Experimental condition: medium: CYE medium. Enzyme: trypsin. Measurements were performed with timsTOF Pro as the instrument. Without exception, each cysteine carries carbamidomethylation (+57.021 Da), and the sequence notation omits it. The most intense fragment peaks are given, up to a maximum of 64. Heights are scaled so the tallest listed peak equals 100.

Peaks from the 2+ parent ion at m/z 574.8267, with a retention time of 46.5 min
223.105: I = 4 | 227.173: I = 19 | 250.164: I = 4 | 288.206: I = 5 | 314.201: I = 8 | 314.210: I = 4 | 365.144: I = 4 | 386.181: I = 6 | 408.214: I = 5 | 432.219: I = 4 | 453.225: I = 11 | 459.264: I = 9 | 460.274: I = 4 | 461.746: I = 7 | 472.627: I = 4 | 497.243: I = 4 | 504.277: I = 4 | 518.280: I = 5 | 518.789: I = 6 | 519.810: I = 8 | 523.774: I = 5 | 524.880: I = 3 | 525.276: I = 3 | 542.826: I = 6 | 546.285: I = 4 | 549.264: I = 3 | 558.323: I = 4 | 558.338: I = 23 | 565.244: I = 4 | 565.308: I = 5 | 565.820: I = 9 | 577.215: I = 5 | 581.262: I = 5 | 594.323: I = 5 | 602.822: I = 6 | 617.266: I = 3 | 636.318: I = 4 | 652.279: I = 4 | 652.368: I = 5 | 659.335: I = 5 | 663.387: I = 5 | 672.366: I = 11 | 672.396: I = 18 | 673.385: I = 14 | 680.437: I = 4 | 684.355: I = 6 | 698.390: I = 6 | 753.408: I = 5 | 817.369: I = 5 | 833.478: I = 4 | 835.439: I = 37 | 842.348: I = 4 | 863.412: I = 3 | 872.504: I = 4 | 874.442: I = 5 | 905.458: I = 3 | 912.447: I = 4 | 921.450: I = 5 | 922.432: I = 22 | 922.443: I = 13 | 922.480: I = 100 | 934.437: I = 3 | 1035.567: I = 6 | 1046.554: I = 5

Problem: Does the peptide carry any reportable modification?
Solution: None to report.

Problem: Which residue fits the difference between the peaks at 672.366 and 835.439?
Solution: The spacing comes out at 163.073. That corresponds to tyrosine (Y), residue mass 163.063.

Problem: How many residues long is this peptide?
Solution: Its length is 10 residues.

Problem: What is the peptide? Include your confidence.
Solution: IISYNVNGIR - 99%

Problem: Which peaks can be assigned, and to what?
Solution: 922.480 y8 | 835.439 y7 | 558.338 y5 | 227.173 b2 | 672.366 y6 | 453.225 y8-NH3 2+ | 565.820 precursor-H2O 2+ | 459.264 y4 | 461.746 y8 2+ | 1035.567 y9 | 288.206 y2 | 518.280 y9 2+ | 314.210 b3 | 365.144 SYN internal | 905.458 y8-NH3

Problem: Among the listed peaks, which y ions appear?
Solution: y2, y4, y5, y6, y7, y8 and y9.